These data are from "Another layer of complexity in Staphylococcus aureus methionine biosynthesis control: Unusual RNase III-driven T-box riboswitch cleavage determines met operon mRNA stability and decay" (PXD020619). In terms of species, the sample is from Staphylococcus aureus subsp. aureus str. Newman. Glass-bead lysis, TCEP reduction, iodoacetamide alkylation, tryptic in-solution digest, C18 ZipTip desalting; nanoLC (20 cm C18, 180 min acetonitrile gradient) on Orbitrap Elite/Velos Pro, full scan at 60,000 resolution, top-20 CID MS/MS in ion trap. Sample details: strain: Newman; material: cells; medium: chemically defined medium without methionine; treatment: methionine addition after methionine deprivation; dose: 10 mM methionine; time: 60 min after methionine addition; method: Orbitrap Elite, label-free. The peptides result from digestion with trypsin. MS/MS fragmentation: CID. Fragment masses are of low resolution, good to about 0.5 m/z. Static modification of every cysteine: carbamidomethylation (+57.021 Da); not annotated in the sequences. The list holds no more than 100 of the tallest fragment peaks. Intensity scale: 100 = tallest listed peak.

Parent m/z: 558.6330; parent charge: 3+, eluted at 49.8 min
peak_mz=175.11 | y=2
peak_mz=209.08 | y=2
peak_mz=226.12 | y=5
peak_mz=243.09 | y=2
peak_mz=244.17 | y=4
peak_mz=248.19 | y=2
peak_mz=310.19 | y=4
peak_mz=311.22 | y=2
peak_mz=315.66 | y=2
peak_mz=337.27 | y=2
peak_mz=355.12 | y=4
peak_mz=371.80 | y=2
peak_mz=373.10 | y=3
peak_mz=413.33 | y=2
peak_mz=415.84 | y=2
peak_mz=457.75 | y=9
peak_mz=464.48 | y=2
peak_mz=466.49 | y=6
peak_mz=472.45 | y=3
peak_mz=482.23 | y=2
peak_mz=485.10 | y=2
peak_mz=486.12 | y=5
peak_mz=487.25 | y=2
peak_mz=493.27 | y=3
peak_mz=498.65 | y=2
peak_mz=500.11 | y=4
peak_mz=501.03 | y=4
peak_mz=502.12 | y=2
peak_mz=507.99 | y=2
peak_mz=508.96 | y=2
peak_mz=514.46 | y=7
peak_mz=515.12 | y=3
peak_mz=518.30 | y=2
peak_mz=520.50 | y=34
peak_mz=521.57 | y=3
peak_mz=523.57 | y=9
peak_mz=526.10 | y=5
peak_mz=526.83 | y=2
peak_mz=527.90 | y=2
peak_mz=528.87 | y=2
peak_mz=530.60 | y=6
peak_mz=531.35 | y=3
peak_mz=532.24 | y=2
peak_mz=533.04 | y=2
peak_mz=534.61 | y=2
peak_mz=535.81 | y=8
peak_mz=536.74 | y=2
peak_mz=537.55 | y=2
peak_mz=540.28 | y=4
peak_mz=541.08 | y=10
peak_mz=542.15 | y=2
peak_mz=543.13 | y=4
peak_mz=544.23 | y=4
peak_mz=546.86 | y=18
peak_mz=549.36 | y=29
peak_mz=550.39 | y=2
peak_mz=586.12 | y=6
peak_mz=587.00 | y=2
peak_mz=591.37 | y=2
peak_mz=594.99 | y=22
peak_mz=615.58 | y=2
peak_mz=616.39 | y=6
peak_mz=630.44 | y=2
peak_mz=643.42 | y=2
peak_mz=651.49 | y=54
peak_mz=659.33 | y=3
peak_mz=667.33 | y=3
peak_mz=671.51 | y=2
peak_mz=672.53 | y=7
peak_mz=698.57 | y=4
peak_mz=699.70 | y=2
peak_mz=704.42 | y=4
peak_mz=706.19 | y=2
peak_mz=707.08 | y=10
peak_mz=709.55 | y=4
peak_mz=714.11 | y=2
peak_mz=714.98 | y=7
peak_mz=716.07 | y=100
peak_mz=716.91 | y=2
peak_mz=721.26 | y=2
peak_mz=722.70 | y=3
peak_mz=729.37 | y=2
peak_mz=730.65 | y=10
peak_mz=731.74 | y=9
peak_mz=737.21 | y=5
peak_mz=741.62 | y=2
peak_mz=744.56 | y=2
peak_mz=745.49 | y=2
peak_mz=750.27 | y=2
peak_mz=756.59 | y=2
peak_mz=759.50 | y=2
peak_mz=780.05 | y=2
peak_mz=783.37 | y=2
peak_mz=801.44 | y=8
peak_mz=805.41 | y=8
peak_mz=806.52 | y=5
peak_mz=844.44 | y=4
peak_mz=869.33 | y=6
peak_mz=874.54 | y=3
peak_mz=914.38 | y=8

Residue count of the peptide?
Peptide length = 14 residues.

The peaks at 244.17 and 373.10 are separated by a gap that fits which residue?
Observed 128.93, residue mass 129.04, matched to glutamate (E).

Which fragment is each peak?
531.35 (y4), 759.50 (y6 +EV), 594.99 (y10 2+), 651.49 (y11 2+ +I), 716.07 (y12 2+ +E), 520.50 (y13 3+ +K), 244.17 (b2 +DK), 373.10 (b3 +E), 844.44 (b7), 707.08 (y12-H2O 2+)

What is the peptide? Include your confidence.
- DKEIQETAEVLSRR - 99%